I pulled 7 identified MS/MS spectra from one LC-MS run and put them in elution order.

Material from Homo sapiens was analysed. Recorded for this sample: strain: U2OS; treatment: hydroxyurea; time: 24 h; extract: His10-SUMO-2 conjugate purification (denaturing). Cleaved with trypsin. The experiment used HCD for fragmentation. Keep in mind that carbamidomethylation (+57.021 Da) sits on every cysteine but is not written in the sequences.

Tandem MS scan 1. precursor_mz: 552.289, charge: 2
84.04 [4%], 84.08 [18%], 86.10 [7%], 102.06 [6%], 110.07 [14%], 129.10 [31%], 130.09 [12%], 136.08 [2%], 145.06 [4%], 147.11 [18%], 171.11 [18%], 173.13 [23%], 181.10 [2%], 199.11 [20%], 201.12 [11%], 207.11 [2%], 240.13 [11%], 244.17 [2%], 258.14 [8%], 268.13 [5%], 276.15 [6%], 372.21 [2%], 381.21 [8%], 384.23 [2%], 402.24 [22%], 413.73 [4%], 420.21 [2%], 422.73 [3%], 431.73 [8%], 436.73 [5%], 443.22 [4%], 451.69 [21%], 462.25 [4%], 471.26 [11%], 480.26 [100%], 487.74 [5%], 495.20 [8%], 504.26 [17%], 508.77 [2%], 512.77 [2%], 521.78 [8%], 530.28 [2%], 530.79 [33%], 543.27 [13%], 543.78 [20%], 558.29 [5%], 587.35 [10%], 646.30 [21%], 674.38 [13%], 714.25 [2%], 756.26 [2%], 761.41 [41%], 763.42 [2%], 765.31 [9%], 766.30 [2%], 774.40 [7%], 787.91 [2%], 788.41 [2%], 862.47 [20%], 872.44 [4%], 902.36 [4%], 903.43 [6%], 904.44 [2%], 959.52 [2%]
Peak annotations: 147.11 [y1 +K] | 402.24 [y4 +PSA] | 587.35 [y6 +GK] | 674.38 [y7 +S] | 761.41 [y8 +S] | 381.21 [y8^2] | 862.47 [y9 +T] | 431.73 [y9^2] | 959.52 [y10 +P] | 480.26 [y10^2] | 145.06 [b1 +[Carbamyl]-T] | 129.10 [y1-H2O] | 130.09 [y1-NH3] | 201.12 [y2-NH3] | 384.23 [y4-H2O] | 372.21 [y8-H2O^2] | 422.73 [y9-H2O^2] | 471.26 [y10-H2O^2] | 543.78 [p-NH3^2] | 171.11 [int(PT-CO)] | 181.10 [int(PT-H2O)] | 199.11 [int(PT)] | 558.29 [int(PTSSGK)] | 84.08 [imm K-NH3]
Sequence: [Carbamyl]-TPTSSGKPSAK
Conf.: high, 99%
Modifications: carbamylation on the N-terminus; Bond coverage: 7 of 10; Taxon: Homo sapiens

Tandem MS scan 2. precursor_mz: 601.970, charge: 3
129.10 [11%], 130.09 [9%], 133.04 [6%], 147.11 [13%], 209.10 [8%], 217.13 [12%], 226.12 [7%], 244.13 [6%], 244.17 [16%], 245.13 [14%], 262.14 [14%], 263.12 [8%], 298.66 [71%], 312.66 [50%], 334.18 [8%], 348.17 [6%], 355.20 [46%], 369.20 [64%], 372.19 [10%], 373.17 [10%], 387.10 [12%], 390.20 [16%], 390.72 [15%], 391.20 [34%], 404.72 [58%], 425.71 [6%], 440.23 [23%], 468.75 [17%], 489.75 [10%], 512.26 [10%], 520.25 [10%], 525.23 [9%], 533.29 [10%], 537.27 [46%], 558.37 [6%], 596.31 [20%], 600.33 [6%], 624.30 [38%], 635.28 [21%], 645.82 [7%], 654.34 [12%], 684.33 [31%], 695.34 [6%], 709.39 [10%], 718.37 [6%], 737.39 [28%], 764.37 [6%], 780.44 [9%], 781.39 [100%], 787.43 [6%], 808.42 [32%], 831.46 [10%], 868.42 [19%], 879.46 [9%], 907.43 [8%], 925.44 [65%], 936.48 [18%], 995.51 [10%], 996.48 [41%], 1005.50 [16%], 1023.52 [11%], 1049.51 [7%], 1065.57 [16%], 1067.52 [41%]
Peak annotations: 147.11 [y1 +K] | 262.14 [y2 +D] | 390.20 [y3 +Q] | 537.27 [y4 +F] | 684.33 [y5 +F] | 781.39 [y6 +P] | 391.20 [y6^2] | 868.42 [y7 +S] | 925.44 [y8 +G] | 996.48 [y9 +A] | 1067.52 [y10 +A] | 209.10 [b2 +AH] | 525.23 [b4 +RC] | 263.12 [b4^2] | 624.30 [b5 +V] | 312.66 [b5^2] | 737.39 [b6 +L] | 369.20 [b6^2] | 808.42 [b7 +A] | 404.72 [b7^2] | 879.46 [b8 +A] | 440.23 [b8^2] | 936.48 [b9 +G] | 468.75 [b9^2] | 1023.52 [b10 +S] | 512.26 [b10^2] | 129.10 [y1-H2O] | 130.09 [y1-NH3] | 244.13 [y2-H2O] | 372.19 [y3-H2O] | 373.17 [y3-NH3] | 764.37 [y6-NH3] | 425.71 [y7-H2O^2] | 907.43 [y8-H2O] | 1049.51 [y10-H2O] | 348.17 [b3-NH3] | 1005.50 [b10-H2O] | 596.31 [a5] | 709.39 [a6] | 995.51 [a10] | 217.13 [int(PF-CO)] | 245.13 [int(PF)] | 520.25 [int(PFFQ)] | 635.28 [int(PFFQD)] | 133.04 [imm C(cam)]
Sequence: AHRCVLAAGSPFFQDK
Conf.: high, 99%
Modifications: only the fixed ones; Bond coverage: 13 of 15

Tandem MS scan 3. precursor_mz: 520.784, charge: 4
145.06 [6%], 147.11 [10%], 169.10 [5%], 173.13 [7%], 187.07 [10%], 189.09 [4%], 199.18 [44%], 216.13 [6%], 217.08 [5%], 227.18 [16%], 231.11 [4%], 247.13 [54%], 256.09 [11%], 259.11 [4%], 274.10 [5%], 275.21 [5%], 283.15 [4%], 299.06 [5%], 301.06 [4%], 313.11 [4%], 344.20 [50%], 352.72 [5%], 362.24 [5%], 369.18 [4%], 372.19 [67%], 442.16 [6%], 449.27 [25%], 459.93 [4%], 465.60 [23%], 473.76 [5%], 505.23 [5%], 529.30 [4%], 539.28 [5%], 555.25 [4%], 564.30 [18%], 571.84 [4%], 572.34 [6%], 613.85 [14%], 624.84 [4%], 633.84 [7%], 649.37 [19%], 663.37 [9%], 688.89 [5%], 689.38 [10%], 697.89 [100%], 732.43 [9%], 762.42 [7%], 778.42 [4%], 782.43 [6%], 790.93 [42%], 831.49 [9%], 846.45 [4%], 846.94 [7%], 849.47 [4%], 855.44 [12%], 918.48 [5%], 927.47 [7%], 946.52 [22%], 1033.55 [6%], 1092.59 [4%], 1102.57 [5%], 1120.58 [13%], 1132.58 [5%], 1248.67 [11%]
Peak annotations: 147.11 [y1 +K] | 275.21 [y2 +K] | 362.24 [y3 +S] | 449.27 [y4 +S] | 564.30 [y5 +D] | 663.37 [y6 +V] | 613.85 [y10^2] | 649.37 [y11^2 +A] | 697.89 [y12^2 +P] | 465.60 [y12^3] | 762.42 [y13^2 +E] | 790.93 [y14^2 +G] | 855.44 [y15^2 +E] | 927.47 [y17^2 +GS] | 227.18 [b2 +IL] | 216.13 [y4-H2O^2] | 688.89 [y12-H2O^2] | 689.38 [y12-NH3^2] | 846.45 [y15-H2O^2] | 846.94 [y15-NH3^2] | 539.28 [b6-H2O] | 199.18 [a2] | 145.06 [int(GS)] | 169.10 [int(PA)] | 187.07 [int(EG)] | 189.09 [int(SE-CO)] | 217.08 [int(SE)] | 256.09 [int(GSE-H2O)] | 274.10 [int(GSE)]
Sequence: ILGSEGEPAFRFLVDSSKK
Conf.: high, 99%
Modifications: none; Bond coverage: 13 of 18; Taxon: Homo sapiens

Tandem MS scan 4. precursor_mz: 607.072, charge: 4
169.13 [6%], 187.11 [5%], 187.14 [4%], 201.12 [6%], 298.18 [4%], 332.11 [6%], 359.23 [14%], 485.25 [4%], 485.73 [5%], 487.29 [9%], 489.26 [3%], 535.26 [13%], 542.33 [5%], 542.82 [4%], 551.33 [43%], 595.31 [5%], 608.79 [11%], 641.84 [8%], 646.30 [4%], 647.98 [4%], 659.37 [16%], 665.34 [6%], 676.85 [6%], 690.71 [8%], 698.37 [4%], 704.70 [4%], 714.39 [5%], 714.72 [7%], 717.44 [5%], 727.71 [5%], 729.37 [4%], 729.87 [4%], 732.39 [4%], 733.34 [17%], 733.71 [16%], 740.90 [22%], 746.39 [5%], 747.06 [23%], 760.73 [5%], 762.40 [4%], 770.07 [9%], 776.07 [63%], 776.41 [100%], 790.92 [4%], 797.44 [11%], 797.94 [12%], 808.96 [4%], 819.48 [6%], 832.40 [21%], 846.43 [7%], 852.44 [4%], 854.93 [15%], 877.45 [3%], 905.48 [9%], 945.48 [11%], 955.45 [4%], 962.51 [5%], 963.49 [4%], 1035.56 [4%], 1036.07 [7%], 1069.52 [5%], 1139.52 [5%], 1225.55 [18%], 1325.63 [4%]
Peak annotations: 187.14 [y3^2 +LIK] | 717.44 [y6 +GRM] | 359.23 [y6^2] | 551.33 [y9^2 +LRD] | 659.37 [y11^2 +TD] | 740.90 [y12^2 +Y] | 797.44 [y13^2 +L] | 905.48 [y15^2 +TD] | 747.06 [y18^3 +CRI] | 776.07 [y19^3 +S] | 187.11 [b2 +VS] | 832.40 [b7] | 945.48 [b8 +L] | 542.33 [y9-H2O^2] | 542.82 [y9-NH3^2] | 732.39 [y12-NH3^2] | 846.43 [y14-NH3^2] | 776.41 [y19^3 iso1] | 797.94 [y13^2 iso1]
Sequence: VSCRITDLYTDLRDGRMLIK
Conf.: fairly high, 90%
Modifications: only the fixed ones; Bond coverage: 9 of 19; Taxon: Homo sapiens

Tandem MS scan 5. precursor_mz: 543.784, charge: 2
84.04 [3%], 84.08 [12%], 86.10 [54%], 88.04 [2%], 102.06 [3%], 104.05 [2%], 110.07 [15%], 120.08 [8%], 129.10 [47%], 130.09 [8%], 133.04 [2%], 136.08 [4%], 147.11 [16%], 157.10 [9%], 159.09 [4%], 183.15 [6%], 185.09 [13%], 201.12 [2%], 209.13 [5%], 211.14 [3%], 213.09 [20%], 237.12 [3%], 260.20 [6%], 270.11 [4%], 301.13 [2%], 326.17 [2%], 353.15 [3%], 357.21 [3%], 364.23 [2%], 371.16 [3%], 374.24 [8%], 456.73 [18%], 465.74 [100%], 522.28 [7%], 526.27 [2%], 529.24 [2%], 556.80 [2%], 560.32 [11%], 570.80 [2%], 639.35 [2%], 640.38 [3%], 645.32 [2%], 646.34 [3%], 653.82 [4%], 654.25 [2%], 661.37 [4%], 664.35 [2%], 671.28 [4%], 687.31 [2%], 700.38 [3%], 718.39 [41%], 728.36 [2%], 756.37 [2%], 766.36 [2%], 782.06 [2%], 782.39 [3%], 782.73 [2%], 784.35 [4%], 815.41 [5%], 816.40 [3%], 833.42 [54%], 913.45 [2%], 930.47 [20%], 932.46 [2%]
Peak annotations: 147.11 [y1 +K] | 260.20 [y2 +L] | 374.24 [y3 +N] | 560.32 [y4 +W] | 661.37 [y5 +T] | 718.39 [y6 +G] | 833.42 [y7 +D] | 930.47 [y8 +P] | 465.74 [y8^2] | 157.10 [b1 +[Carbamyl]-L] | 130.09 [y1-NH3] | 357.21 [y3-NH3] | 700.38 [y6-H2O] | 815.41 [y7-H2O] | 913.45 [y8-NH3] | 456.73 [y8-H2O^2] | 129.10 [a1] | 185.09 [int(PD-CO)] | 213.09 [int(PD)] | 270.11 [int(PDG)] | 301.13 [int(WN)] | 371.16 [int(PDGT)] | 671.28 [int(PDGTWN)] | 84.08 [imm K-NH3] | 86.10 [imm L/I] | 88.04 [imm D] | 159.09 [imm W]
Sequence: [Carbamyl]-LPDGTWNLK
Conf.: high, 99%
Modifications: carbamylation on the N-terminus; Bond coverage: 8 of 8; Taxon: Homo sapiens

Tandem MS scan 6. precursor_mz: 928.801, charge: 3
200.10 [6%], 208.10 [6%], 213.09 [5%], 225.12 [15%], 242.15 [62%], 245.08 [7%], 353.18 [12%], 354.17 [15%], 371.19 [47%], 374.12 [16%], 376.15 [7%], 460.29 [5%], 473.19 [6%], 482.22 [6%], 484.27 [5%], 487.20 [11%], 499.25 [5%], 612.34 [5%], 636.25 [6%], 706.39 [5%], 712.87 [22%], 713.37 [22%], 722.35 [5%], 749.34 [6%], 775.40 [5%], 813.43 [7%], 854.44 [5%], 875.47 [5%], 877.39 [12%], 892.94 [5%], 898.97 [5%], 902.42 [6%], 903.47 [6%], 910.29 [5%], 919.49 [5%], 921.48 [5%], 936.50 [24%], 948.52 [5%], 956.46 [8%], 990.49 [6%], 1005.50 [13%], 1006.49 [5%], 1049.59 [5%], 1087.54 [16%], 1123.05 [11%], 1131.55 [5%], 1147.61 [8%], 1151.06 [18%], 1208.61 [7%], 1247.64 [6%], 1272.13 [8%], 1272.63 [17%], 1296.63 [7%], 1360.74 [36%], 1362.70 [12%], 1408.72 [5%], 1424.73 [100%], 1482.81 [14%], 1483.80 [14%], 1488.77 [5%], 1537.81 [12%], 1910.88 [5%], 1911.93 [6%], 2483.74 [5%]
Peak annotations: 460.29 [y4] | 706.39 [y6 +M[Oxidation]V] | 936.50 [y8 +MV] | 1049.59 [y9 +I] | 1424.73 [y12 +PDY] | 712.87 [y12^2] | 1537.81 [y13 +L] | 1005.50 [y17^2] | 1151.06 [y20^2 +GAY] | 1272.13 [y22^2 +EL] | 242.15 [b2 +LQ] | 371.19 [b3 +E] | 484.27 [b4 +L] | 612.34 [b6 +GA] | 775.40 [b7 +Y] | 225.12 [b2-NH3] | 353.18 [b3-H2O] | 354.17 [b3-NH3] | 213.09 [int(PD)] | 245.08 [int(DE)] | 374.12 [int(DEE)] | 376.15 [int(PDY)] | 473.19 [int(VDEE)] | 487.20 [int(DEEL)] | 713.37 [y12^2 iso1] | 1272.63 [y22^2 iso1]
Sequence: LQELGAYVDEELPDYIMVM[Oxidation]VANKK
Conf.: fairly high, 90%
Modifications: oxidation on M19; Bond coverage: 11 of 23; Taxon: Homo sapiens

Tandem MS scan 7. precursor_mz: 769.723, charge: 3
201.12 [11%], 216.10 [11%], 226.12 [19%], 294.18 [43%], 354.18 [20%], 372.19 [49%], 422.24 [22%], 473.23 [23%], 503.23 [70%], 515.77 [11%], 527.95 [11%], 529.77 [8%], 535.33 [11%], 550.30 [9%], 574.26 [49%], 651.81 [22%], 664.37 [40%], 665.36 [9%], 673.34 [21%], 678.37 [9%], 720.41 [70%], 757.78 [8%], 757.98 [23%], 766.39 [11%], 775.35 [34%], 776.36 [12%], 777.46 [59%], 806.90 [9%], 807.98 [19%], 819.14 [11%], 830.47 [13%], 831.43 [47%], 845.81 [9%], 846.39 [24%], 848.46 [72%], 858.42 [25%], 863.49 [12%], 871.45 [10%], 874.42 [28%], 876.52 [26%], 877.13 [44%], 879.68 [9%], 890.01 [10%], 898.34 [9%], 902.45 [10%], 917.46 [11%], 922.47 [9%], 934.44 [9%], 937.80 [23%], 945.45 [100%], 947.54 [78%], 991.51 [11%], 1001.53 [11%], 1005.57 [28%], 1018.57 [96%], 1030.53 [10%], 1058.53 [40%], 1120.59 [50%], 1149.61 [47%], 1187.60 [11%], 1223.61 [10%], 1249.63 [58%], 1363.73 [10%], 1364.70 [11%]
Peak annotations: 294.18 [y2 +FK] | 535.33 [y4 +QL] | 664.37 [y5 +E] | 777.46 [y6 +L] | 876.52 [y7 +V] | 1005.57 [y8 +E] | 1120.59 [y9 +D] | 1249.63 [y10 +E] | 775.35 [b6] | 874.42 [b7 +V] | 945.45 [b8 +A] | 473.23 [b8^2] | 1058.53 [b9 +I] | 529.77 [b9^2] | 651.81 [b11^2 +ED] | 673.34 [y11-NH3^2] | 1030.53 [a9]
Sequence: KREMDDVAIEDEVLEQLFK
Conf.: high, 99%
Modifications: none; Bond coverage: 11 of 18; Taxon: Homo sapiens